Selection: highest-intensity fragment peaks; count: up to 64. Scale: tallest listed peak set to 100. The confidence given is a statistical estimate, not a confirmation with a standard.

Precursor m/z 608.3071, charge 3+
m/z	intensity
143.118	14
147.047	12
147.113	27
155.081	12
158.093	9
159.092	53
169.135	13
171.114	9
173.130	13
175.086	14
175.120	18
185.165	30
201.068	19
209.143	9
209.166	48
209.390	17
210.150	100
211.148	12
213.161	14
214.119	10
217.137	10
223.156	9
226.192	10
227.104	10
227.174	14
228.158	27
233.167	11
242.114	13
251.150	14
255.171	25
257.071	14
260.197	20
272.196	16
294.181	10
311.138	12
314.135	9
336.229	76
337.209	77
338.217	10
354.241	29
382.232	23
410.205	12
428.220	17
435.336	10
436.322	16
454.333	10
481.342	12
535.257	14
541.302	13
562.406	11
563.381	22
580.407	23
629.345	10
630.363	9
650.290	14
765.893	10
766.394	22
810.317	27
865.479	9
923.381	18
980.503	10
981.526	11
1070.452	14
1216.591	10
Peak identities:
* 147.113 = y1
* 535.257 = y4
* 650.290 = y5
* 810.317 = y6
* 923.381 = y7
* 1070.452 = y8
* 213.161 = b2
* 541.302 = b6
* 185.165 = a2
Peptide: VLPGSSVLFLC(+57.02)DMQEK
Conf.: 90%
Also possible: none found
Elemental formula: C80H131N19O25S2 | Precursor error: -0.6 ppm | Share of listed intensity explained: 14% | From protein: Isochorismatase domain-containing protein 2 (ISOC2, Q96AB3) | Position in protein: 11-26 | Organism: Homo sapiens | Observed mass: 1821.899 Da

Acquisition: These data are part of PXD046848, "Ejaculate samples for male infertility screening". organism=Homo sapiens. The sample: material: spermatozoa; clinical group: healthy normozoospermic fertile. The digest was prepared with trypsin. Measurements were performed with Q Exactive HF as the instrument.